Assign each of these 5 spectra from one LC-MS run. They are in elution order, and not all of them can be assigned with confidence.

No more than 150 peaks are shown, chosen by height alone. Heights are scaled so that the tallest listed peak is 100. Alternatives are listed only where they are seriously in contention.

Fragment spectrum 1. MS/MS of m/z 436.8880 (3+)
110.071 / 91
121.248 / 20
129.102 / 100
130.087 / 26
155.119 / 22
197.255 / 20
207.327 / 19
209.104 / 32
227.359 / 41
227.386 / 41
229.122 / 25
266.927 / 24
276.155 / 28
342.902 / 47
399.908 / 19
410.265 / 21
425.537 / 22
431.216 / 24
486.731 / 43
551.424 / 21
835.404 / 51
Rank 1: KAHHAAC[+57.0215]KEEK
ID confidence: 90%
Other possibilities: none found
Fragment annotation:
* 276.155 = y2
* 835.404 = y7
* 486.731 = y8 2+
* 129.102 = y1-H2O
* 130.087 = y1-NH3
* 229.122 = b4-NH3 2+
* 431.216 = p-NH3 3+
* 110.071 = H immonium

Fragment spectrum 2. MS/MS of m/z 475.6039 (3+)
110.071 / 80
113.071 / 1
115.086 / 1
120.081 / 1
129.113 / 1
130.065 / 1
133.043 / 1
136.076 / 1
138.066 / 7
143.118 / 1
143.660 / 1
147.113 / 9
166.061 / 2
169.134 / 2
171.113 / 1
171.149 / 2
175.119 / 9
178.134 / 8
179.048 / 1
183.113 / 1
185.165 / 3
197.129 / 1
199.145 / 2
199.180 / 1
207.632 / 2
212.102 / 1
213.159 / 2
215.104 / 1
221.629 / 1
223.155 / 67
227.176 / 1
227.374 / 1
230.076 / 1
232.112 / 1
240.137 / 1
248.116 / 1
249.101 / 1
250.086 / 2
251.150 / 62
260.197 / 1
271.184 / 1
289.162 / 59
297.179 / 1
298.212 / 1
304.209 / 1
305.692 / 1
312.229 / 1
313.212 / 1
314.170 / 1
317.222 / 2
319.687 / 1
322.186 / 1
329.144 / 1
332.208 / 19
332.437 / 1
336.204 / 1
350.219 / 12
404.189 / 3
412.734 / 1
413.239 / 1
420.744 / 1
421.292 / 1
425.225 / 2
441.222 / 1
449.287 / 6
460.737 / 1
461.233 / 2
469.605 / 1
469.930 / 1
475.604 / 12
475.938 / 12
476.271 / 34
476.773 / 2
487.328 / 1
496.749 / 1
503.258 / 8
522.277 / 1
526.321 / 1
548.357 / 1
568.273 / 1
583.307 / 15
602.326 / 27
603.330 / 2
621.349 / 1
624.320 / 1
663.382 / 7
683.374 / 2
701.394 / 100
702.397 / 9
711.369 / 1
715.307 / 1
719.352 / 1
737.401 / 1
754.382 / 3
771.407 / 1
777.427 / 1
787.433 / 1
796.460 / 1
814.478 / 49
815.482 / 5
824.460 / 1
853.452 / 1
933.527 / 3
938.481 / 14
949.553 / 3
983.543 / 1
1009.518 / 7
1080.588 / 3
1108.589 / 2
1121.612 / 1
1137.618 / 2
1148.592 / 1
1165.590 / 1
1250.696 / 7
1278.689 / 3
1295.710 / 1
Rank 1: RREPVGQDAVGLK
ID confidence: 90%
Other possibilities: none found
Fragment annotation:
* 147.113 = y1
* 260.197 = y2
* 317.222 = y3
* 487.328 = y5
* 787.433 = y8
* 983.543 = y10
* 313.212 = b2
* 221.629 = b3 2+
* 319.687 = b5 2+
* 938.481 = b8
* 1009.518 = b9
* 1108.589 = b10
* 583.307 = b11 2+
* 1278.689 = b12
* 1250.696 = y12-H2O
* 425.225 = b3-NH3
* 522.277 = b4-NH3
* 621.349 = b5-NH3
* 460.737 = b8-H2O 2+
* 461.233 = b8-NH3 2+
* 496.749 = b9-NH3 2+
* 1148.592 = b11-NH3
* 129.113 = a1
* 1080.588 = a10
* 469.605 = p-H2O 3+
* 469.930 = p-NH3 3+
* 475.604 = p 3+
* 475.938 = p 3+ iso1
Looks chimeric with: HLVVVDNR (2+), giving y1 175.119, b2 251.150, y2 289.162, b3 350.219, y3 404.189, b4 449.287, y4 503.258, b5 548.357, y5 602.326, b6 663.382, y6 701.394, b7 777.427, y7 814.478

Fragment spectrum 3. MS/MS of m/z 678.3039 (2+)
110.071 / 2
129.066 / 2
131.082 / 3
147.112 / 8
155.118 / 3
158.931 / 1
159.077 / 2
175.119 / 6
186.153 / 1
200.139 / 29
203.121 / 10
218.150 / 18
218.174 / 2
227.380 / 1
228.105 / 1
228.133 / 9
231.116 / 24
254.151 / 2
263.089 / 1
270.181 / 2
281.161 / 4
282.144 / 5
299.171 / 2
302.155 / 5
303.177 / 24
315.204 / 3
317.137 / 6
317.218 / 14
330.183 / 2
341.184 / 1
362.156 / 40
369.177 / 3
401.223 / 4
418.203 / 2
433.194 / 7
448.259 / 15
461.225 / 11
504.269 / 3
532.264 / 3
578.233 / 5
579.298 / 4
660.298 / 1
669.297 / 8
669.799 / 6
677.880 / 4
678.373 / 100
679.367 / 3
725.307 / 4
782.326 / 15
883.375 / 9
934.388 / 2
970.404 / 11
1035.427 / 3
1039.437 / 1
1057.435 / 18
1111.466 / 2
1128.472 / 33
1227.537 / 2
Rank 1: QVASSTGFC[+57.0215]DQR
ID confidence: 99%
Other possibilities: none found
Fragment annotation:
* 175.119 = y1
* 303.177 = y2
* 418.203 = y3
* 578.233 = y4
* 725.307 = y5
* 782.326 = y6
* 883.375 = y7
* 970.404 = y8
* 1057.435 = y9
* 1128.472 = y10
* 1227.537 = y11
* 228.133 = b2
* 299.171 = b3
* 1039.437 = y9-H2O
* 281.161 = b3-H2O
* 282.144 = b3-NH3
* 369.177 = b4-NH3
* 1035.427 = b10-H2O
* 200.139 = a2
* 669.297 = p-H2O 2+
* 131.082 = int(AS-CO)
* 159.077 = int(AS)
* 669.799 = p-H2O 2+ iso1

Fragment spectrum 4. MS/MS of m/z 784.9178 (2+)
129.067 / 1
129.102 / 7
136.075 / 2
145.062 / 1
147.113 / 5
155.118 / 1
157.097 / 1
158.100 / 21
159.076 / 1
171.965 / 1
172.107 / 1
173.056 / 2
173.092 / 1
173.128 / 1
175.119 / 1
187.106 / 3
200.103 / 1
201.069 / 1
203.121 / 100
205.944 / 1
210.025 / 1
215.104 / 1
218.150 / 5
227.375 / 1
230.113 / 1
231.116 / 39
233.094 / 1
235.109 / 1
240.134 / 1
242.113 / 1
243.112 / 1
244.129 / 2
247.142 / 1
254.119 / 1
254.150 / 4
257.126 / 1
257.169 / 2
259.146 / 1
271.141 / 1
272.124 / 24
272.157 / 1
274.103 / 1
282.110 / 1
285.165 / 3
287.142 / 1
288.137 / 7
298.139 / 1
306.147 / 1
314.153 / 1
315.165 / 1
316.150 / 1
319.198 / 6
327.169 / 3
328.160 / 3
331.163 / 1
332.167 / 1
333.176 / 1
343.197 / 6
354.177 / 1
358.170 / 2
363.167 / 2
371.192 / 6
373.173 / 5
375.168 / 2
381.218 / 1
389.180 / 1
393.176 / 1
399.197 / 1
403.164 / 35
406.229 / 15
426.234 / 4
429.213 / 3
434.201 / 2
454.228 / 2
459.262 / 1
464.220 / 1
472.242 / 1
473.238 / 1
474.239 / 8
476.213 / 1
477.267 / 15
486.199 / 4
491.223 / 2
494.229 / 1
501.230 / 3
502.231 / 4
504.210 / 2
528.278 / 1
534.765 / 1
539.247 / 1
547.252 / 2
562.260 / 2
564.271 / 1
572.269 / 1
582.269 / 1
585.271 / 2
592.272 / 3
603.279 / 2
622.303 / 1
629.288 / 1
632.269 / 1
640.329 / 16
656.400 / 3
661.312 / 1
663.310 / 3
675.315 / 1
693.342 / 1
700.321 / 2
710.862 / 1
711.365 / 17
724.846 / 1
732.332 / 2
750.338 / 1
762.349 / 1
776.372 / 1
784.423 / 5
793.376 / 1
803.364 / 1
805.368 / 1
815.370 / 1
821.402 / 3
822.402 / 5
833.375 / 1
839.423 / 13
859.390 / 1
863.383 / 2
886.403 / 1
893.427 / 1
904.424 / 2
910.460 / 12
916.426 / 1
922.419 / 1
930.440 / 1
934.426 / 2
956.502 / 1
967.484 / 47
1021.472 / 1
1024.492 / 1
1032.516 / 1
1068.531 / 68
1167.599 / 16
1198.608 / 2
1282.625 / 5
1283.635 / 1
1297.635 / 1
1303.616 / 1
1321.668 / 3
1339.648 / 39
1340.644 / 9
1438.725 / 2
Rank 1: ATVVNQDGQPLIEGK
ID confidence: 60%
Other possibilities: other (40%)
Fragment annotation:
* 147.113 = y1
* 333.176 = y3
* 656.400 = y6
* 956.502 = y9
* 1198.608 = y11
* 173.092 = b2
* 272.157 = b3
* 129.102 = y1-H2O
* 187.106 = y2-NH3
* 315.165 = y3-H2O
* 316.150 = y3-NH3
* 640.329 = y12-H2O 2+
* 254.150 = b3-H2O
Looks chimeric with: MVGDVTGAQAYASTAK (2+), giving y2 218.150, b2 231.116, b3 288.137, y3 319.198, b4 403.164, y4 406.229, y5 477.267, b5 502.231, b6 603.279, y7 711.365, y8 839.423, y9 910.460, b10 930.440, y10 967.484, y11 1068.531, y12 1167.599, y13 1282.625, y14 1339.648, y15 1438.725

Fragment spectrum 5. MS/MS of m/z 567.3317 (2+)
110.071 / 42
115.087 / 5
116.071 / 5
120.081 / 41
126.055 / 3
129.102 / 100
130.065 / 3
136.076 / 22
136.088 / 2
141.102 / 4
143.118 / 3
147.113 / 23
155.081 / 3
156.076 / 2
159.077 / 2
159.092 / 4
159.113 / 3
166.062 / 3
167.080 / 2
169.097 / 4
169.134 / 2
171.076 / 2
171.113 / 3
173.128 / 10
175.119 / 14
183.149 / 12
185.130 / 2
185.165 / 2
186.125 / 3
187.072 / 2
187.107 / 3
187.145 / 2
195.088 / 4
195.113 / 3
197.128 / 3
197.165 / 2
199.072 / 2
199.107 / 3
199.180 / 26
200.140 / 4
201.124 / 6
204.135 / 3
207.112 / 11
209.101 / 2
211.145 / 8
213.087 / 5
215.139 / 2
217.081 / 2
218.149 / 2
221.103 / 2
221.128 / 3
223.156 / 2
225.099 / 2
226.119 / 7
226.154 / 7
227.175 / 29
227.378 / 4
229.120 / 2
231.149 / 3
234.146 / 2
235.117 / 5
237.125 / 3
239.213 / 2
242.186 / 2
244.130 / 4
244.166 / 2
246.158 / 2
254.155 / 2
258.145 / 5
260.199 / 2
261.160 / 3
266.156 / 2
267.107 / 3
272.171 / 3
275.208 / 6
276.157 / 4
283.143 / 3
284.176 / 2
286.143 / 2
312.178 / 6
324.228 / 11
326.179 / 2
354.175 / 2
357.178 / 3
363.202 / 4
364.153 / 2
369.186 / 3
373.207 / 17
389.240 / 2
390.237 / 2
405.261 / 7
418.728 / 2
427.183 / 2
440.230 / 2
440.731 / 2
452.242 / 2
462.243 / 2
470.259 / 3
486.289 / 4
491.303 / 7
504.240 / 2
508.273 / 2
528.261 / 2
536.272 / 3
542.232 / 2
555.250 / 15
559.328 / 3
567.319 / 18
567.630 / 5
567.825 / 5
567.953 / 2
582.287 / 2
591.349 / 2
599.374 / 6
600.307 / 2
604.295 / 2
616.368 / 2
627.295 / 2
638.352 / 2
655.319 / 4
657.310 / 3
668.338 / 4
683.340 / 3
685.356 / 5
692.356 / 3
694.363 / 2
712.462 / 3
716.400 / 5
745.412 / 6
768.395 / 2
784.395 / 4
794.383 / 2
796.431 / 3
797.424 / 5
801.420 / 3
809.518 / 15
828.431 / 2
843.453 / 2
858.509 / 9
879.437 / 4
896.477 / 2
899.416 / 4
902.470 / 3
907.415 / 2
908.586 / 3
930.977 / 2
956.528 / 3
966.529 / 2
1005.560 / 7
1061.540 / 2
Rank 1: KFLENLLEK
ID confidence: 99%
Other possibilities: none found
Fragment annotation:
* 147.113 = y1
* 276.157 = y2
* 389.240 = y3
* 616.368 = y5
* 373.207 = y6 2+
* 1005.560 = y8
* 858.509 = b7
* 129.102 = y1-H2O
* 258.145 = y2-H2O
* 120.081 = F immonium
Looks chimeric with: LLVPILLPEK (2+), giving b2 227.175, y4 486.289, y5 599.374, y6 712.462, y7 809.518, y8 908.586

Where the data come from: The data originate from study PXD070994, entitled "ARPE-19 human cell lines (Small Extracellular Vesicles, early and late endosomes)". The specimen is from Homo sapiens. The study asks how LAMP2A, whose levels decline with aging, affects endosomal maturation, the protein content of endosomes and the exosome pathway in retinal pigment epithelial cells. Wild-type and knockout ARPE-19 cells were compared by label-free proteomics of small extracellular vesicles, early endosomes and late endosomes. Proteins were cut into peptides with trypsin. Mass spectrometer: Q Exactive HF.